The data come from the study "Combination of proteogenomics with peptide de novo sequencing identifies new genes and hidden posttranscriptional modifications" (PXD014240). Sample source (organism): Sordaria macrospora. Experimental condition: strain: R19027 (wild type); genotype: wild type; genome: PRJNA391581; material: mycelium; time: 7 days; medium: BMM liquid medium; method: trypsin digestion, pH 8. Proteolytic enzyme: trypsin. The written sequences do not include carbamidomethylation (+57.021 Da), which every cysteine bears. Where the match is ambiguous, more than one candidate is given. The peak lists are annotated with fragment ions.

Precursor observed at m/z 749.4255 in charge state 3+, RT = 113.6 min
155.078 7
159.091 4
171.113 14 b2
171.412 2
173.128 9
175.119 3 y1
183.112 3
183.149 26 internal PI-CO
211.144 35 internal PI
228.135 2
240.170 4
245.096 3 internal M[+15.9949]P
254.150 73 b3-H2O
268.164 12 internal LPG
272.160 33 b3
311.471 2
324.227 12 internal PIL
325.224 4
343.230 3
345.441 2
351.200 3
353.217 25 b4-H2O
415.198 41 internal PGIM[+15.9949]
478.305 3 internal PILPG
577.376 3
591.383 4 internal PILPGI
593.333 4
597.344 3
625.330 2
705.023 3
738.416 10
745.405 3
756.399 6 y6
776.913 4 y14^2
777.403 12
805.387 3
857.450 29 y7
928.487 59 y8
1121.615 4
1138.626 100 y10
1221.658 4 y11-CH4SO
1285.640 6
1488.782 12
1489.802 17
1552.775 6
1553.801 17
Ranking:
1) GITVPILPGIM[+15.9949]PIATYASFLR, probability 0.99
Modified residues: oxidation on M11
Monoisotopic mass: 2245.2544 Da
Bonds covered: 8 of 20
Protein match: MTHFR SAM-binding regulatory domain-containing protein (SMACR_00862, A0A8S9A7I5)
Observed mass: 2245.255 Da